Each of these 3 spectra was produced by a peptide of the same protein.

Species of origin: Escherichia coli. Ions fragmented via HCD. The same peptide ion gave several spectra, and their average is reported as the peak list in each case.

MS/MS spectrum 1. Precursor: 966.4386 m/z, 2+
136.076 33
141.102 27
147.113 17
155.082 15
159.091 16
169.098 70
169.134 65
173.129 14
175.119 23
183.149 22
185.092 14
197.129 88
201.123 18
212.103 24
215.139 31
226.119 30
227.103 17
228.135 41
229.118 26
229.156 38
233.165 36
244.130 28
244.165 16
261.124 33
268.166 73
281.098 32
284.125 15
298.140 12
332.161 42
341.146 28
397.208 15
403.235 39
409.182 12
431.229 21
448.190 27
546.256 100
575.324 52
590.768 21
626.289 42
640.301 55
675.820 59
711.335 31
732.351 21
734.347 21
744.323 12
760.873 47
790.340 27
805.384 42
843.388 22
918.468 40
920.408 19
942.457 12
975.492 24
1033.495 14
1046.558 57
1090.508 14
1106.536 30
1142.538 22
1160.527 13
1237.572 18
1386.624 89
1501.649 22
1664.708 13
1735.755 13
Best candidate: VPAYDPEAVAEHAIGMMM
Reliability: 0.99
Ions assigned:
- immonium Y, 136.08
- int(PA-CO), 141.10
- int(PA), 169.10
- a2, 169.13
- b2, 197.13
- int(PE), 227.10
- b3, 268.17
- y2, 281.10
- int(PEA), 298.14
- int(PAY), 332.16
- int(PEAV), 397.21
- a4, 403.24
- int(AEHA), 409.18
- b4, 431.23
- b5, 546.26
- b12++, 640.30
- b13++, 675.82
- b15++, 760.87
- y7, 790.34
- b8, 843.39
- b9, 942.46
- b11, 1142.54
- y11, 1160.53
- y13, 1386.62
- y14, 1501.65
- y15, 1664.71
- y16, 1735.76

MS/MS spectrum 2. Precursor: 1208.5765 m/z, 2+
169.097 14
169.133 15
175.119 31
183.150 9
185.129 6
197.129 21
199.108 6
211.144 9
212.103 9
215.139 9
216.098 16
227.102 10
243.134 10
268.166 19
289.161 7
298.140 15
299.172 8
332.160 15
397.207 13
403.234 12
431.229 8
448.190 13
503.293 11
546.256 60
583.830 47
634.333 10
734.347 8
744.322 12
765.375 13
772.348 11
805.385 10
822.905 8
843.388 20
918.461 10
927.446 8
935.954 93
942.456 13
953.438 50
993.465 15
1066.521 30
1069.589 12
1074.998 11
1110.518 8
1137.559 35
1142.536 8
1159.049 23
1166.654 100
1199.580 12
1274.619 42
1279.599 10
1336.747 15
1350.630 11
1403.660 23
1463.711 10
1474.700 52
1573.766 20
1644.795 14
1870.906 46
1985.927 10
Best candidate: VPAYDPEAVAEHAIGMMMTLNR
Reliability: 0.99
Ions assigned:
- int(PA), 169.10
- a2, 169.13
- y1, 175.12
- int(AI), 185.13
- b2, 197.13
- int(PE-CO), 199.11
- int(TL), 215.14
- int(PE), 227.10
- b3, 268.17
- y2, 289.16
- int(PEA), 298.14
- int(PAY), 332.16
- int(PEAV), 397.21
- a4, 403.23
- b4, 431.23
- y4, 503.29
- b5, 546.26
- y5, 634.33
- y6, 765.38
- b7, 772.35
- y15++, 822.91
- b8, 843.39
- y17-NH3++, 927.45
- y17++, 935.95
- b9, 942.46
- y8, 953.44
- y18++, 993.47
- y9, 1066.52
- y19++, 1075.00
- y20++, 1110.52
- y10, 1137.56
- b11, 1142.54
- y21++, 1159.05
- prec-H2O++, 1199.58
- y11, 1274.62
- b12, 1279.60
- b13, 1350.63
- y12, 1403.66
- b14, 1463.71
- y13, 1474.70
- y14, 1573.77
- y15, 1644.80
- y17, 1870.91
- y18, 1985.93

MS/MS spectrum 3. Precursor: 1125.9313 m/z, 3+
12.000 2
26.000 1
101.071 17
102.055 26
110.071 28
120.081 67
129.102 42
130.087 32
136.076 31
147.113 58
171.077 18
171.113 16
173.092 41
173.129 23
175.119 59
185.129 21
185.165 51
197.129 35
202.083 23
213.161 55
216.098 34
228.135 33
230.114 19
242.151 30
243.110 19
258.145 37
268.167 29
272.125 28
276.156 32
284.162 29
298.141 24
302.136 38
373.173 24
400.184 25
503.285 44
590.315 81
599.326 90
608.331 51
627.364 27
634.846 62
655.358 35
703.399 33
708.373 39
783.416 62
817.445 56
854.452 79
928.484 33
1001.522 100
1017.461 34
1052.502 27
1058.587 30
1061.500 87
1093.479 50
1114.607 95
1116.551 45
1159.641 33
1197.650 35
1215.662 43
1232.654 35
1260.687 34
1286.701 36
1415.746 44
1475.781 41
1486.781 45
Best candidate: VLFTGHQAFLTAEALTSISQTTLQNLSNLEK
Reliability: 0.99
Ions assigned:
- immonium Q, 101.07
- immonium E, 102.06
- immonium H, 110.07
- immonium F, 120.08
- y1-H2O, 129.10
- y1-NH3, 130.09
- y1, 147.11
- int(TA), 173.09
- int(AL), 185.13
- a2, 185.17
- int(SN), 202.08
- b2, 213.16
- int(SQ), 216.10
- int(NL), 228.14
- int(QT), 230.11
- int(LQ), 242.15
- int(QN), 243.11
- y2-H2O, 258.15
- int(AEA), 272.13
- y2, 276.16
- int(TAE), 302.14
- int(TAEA), 373.17
- y4, 503.29
- y5, 590.32
- b11-H2O++, 599.33
- b11++, 608.33
- a6, 627.36
- b12-H2O++, 634.85
- b6, 655.36
- y6, 703.40
- b13++, 708.37
- b7, 783.42
- y7, 817.45
- b8, 854.45
- y8-NH3, 928.48
- b9, 1001.52
- y9, 1058.59
- b10, 1114.61
- y10, 1159.64
- b11-H2O, 1197.65
- b11, 1215.66
- y11, 1260.69
- b12, 1286.70
- b13, 1415.75
- y13, 1475.78
- b14, 1486.78

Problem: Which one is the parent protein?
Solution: D-lactate dehydrogenase (ldhA, P52643).

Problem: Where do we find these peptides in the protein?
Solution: VPAYDPEAVAEHAIGMMM (97-114), VPAYDPEAVAEHAIGMMMTLNR (97-118), VLFTGHQAFLTAEALTSISQTTLQNLSNLEK (290-320).

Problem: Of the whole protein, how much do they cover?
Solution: Sequence coverage is 16% (53 of 329 residues).